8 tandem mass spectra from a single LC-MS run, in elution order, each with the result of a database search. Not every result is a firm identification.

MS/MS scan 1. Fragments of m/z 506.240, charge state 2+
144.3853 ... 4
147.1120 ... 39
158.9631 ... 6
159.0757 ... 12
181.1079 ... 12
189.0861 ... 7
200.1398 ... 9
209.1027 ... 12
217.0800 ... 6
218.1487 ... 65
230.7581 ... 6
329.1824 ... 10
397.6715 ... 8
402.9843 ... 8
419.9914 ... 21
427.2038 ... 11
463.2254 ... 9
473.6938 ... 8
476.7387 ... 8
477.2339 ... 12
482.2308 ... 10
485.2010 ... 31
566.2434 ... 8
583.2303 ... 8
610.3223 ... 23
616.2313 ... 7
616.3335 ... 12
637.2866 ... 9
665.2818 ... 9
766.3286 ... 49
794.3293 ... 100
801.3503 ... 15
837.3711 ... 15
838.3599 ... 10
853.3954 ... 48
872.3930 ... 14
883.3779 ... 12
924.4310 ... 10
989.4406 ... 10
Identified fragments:
mz,ion
147.1120,y1+
159.0757,b2+
200.1398,y2-H2O+
218.1487,y2+
427.2038,y8++
610.3223,y6+
766.3286,a8+
794.3293,b8+
853.3954,y8+
924.4310,y9+
Plausible peptides: {"SANEAVAEAK with a sodium ion in place of a proton (+21.982 Da) (unlocalised)": 0.90}

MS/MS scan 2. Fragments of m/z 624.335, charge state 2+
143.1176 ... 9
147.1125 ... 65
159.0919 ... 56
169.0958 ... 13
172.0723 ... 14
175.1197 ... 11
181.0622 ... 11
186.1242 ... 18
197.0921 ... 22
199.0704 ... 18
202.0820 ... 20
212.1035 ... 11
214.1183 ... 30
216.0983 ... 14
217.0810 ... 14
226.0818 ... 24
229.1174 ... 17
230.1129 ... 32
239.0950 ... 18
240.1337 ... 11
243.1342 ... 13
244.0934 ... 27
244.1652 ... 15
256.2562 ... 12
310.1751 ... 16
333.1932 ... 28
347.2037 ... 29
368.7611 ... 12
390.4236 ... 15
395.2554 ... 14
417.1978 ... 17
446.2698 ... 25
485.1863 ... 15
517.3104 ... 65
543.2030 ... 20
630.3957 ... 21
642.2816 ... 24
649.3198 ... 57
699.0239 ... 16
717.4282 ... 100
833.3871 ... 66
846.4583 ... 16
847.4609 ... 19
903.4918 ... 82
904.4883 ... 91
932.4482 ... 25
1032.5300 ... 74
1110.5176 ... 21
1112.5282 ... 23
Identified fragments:
mz,ion
175.1197,y1+
186.1242,a2+
197.0921,b2-NH3+
214.1183,b2+
347.2037,y3+
446.2698,y4+
517.3104,y5+
630.3957,y6+
717.4282,y7+
846.4583,y8+
847.4609,y8+ isotope
903.4918,y9+
904.4883,y9+ isotope
1032.5300,y10+
Plausible peptides: {"VNEGESLAVATR with an M+2 precursor": 0.85}

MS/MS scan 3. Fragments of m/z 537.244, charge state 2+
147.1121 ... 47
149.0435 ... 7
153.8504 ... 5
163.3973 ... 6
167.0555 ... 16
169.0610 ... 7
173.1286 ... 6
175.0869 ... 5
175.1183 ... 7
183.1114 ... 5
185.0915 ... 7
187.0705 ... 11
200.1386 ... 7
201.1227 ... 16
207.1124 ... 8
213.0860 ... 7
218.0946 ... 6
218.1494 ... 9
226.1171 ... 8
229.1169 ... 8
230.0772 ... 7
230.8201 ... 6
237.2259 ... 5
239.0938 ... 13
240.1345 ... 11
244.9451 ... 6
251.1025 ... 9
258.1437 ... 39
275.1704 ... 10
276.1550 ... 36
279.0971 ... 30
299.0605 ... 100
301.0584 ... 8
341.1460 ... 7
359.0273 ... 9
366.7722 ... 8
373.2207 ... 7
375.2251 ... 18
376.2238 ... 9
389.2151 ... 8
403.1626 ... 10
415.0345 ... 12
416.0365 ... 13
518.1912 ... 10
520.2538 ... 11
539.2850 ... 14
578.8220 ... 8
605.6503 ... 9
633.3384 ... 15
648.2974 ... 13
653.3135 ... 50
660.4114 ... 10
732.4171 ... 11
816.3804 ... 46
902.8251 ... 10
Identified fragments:
mz,ion
147.1121,y1+
169.0610,b2-H2O+
187.0705,b2+
258.1437,y2-H2O+
276.1550,y2+
375.2251,y3+
403.1626,b4-H2O+
518.1912,b5-H2O+
653.3135,y5+
816.3804,y6+
Plausible peptides: {"EGAYDYVEK": 0.99}

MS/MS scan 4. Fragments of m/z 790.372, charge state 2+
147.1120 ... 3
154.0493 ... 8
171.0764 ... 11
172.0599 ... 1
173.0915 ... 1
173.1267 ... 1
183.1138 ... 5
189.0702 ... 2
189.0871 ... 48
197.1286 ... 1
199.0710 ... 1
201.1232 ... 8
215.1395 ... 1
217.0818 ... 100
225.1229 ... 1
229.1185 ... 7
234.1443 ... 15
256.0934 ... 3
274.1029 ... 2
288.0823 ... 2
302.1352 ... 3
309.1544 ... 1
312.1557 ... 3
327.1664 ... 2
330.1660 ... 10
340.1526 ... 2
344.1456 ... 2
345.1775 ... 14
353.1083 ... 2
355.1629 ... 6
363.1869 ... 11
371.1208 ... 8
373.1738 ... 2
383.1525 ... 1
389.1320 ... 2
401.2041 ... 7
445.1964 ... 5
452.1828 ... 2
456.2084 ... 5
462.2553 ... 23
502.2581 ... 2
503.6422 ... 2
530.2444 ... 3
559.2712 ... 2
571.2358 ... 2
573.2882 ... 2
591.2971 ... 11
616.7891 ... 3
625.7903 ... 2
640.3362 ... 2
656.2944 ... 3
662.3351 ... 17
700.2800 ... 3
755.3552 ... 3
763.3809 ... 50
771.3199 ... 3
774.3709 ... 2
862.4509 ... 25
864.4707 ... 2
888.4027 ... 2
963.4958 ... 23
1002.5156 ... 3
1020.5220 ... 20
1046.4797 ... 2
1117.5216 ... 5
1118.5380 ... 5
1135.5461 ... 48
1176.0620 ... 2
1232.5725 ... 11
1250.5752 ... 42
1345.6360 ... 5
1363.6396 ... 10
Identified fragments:
mz,ion
147.1120,y1+
173.0915,int. TA
173.1267,int. TV-CO
183.1138,int. TV-H2O
189.0871,a2+
199.0710,b2-H2O+
201.1232,int. TV
217.0818,b2+
229.1185,int. LD
234.1443,y2+
256.0934,int. N[+0.9840]GT-H2O
274.1029,int. N[+0.9840]GT
288.0823,int. DN[+0.9840]G
302.1352,int. TAE
312.1557,b3-H2O+
330.1660,b3+
344.1456,int. LDN[+0.9840]
345.1775,y3-H2O+
363.1869,y3+
373.1738,int. N[+0.9840]GTV
389.1320,int. DN[+0.9840]GT
401.2041,int. VTAE
445.1964,b4+
462.2553,y4+
559.2712,y11-H2O++
573.2882,y5-H2O+
591.2971,y5+
616.7891,y12-H2O++
625.7903,y12++
662.3351,y6+
700.2800,b7-H2O+
763.3809,y7+
862.4509,y8+
963.4958,y9+
1002.5156,y10-H2O+
1020.5220,y10+
1135.5461,y11+
1232.5725,y12-H2O+
1250.5752,y12+
1345.6360,y13-H2O+
Plausible peptides: {"SELDN[+0.9840]GTVTAEVESK": 0.99}

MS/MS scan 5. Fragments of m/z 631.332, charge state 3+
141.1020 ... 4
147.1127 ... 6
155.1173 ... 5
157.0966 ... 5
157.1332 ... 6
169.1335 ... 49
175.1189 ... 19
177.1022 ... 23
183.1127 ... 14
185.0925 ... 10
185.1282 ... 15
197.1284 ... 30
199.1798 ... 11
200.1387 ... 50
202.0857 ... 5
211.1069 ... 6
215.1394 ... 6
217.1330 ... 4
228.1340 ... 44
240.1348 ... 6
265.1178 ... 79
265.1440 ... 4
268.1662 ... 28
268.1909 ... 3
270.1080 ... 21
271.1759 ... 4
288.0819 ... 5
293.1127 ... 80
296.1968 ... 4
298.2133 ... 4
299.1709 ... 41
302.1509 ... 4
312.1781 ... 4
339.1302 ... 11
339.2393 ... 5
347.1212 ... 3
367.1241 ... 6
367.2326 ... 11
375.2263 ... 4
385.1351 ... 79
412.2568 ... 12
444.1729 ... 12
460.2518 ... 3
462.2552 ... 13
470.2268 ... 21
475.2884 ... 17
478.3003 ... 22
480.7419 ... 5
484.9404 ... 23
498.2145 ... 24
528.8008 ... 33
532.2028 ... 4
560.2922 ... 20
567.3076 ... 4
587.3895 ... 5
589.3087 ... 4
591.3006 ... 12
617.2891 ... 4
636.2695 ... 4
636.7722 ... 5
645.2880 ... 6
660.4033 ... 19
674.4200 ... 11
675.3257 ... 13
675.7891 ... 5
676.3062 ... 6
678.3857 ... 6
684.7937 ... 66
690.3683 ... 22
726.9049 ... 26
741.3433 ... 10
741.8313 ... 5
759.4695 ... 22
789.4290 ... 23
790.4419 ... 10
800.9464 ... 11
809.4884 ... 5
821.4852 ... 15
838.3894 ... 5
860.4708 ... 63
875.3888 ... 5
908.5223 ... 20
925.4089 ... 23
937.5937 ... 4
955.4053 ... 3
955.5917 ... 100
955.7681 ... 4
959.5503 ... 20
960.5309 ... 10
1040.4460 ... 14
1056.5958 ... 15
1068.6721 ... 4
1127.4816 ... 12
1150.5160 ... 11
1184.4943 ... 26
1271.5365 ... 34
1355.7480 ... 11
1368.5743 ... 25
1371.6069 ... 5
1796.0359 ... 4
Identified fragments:
mz,ion
147.1127,y1+
265.1178,a2+
270.1080,int. PGD
288.0819,int. GDD
293.1127,b2+
296.1968,int. PVV
302.1509,int. FPG
385.1351,int. PGDD
475.2884,y5+
478.3003,y9++
484.9404,y14+++
660.4033,y6+
678.3857,y13++
726.9049,y14++
759.4695,y7+
955.5917,y9+
1068.6721,y10+
1355.7480,y13+
Plausible peptides: {"YEFPGDDIPVVK[+57.0215]GSALK": 0.75}

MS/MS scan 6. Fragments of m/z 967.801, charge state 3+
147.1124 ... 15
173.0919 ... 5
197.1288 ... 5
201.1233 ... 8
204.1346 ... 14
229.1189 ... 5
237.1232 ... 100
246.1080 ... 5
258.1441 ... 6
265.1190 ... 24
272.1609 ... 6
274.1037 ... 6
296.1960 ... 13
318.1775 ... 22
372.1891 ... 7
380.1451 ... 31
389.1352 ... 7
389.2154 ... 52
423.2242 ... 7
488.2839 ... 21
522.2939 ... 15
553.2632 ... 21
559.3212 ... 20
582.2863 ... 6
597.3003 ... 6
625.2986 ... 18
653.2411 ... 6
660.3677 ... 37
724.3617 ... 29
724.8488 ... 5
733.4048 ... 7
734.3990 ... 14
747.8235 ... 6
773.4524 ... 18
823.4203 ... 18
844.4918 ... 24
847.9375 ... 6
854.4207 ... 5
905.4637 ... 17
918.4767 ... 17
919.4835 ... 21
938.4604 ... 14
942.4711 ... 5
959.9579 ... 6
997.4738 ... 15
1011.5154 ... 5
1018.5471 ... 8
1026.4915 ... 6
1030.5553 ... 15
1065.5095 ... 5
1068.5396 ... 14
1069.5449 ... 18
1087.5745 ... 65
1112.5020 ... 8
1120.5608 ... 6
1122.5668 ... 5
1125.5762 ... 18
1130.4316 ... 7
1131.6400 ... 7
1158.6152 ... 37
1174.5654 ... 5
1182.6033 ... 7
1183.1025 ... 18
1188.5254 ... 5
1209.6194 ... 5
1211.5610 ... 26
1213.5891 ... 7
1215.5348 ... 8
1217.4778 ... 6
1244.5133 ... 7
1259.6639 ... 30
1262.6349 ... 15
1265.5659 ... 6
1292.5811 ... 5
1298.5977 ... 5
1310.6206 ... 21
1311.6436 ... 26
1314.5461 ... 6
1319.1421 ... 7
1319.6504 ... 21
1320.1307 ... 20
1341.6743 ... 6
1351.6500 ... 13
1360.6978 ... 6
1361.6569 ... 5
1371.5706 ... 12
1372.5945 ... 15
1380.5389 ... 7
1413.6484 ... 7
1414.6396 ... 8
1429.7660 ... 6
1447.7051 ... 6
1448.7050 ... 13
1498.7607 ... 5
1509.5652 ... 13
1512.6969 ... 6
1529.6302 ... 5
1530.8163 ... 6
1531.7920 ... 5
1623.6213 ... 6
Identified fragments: no ion series assigned
Plausible peptides: not identified

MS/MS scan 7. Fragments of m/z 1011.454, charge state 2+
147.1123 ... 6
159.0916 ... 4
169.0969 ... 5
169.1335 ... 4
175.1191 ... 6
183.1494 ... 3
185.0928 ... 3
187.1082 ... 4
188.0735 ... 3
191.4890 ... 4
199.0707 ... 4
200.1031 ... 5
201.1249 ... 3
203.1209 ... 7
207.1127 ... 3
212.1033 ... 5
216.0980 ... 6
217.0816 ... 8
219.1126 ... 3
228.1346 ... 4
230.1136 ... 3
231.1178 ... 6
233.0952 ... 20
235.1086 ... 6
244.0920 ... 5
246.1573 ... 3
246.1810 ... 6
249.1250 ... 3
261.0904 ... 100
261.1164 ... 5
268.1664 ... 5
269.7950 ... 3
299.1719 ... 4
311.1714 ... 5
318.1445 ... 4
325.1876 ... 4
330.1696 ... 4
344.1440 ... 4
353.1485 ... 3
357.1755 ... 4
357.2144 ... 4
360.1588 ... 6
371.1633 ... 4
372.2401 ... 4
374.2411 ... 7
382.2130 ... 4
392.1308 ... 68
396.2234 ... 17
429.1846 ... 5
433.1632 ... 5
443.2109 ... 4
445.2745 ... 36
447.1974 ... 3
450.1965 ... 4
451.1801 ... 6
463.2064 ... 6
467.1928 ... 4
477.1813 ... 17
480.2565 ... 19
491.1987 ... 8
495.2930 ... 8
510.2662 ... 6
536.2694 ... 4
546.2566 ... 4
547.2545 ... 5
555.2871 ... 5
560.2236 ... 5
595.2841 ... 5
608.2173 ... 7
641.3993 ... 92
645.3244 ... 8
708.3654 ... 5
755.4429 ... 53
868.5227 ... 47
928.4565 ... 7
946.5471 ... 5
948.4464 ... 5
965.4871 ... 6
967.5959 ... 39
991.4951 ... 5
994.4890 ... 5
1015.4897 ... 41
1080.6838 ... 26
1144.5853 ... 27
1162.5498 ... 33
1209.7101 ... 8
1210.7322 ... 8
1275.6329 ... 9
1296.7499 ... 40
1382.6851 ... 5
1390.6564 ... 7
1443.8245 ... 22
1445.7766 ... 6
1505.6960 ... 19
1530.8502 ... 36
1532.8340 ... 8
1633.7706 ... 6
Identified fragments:
mz,ion
175.1191,y1+
246.1573,y2+
371.1633,b4-H2O+
480.2565,y4+
595.2841,y5+
708.3654,y6+
928.4565,y8+
1015.4897,y9+
1162.5498,y10+
1275.6329,y11+
1390.6564,y12+
1505.6960,y13+
1633.7706,y14+
Plausible peptides: {"ADTTQDDLFSGYLDSFAR": 0.90}

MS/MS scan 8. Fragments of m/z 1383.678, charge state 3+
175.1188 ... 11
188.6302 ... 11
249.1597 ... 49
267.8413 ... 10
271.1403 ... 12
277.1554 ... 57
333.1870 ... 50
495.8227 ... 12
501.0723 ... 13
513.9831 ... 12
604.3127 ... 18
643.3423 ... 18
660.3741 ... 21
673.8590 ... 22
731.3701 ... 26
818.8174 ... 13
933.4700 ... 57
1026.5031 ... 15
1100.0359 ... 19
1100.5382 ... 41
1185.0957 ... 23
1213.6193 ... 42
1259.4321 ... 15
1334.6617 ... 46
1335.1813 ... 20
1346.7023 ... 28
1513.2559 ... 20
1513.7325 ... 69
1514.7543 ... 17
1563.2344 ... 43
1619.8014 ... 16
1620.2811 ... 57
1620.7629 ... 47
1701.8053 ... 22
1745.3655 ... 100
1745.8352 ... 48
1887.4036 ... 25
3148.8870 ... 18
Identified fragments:
mz,ion
175.1188,y1+
249.1597,a2+
271.1403,int. VGN
277.1554,b2+
333.1870,y3+
604.3127,y5+
643.3423,b6-NH3+
660.3741,b6+
673.8590,y12++
731.3701,y13++
933.4700,y8+
1026.5031,y19++
1100.0359,y20++
1100.5382,y20++ isotope
1185.0957,y22++
1213.6193,y23++
1334.6617,y25++
1346.7023,y12+
1513.7325,y28++
1563.2344,y29++
1620.2811,y30++
1701.8053,y31++
1887.4036,y35++
Plausible peptides: {"IYVGNLSYNVDQDQ[+0.9840]LGGLFADFGTVDSVNIITDRDTGR": 0.80}

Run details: The sample: organism: Bdellovibrio bacteriovorus; material: cells; extract: whole cell extract; method: Q Exactive, HCD, 120 min gradient. For digestion, trypsin was used. Acquired with HCD fragmentation.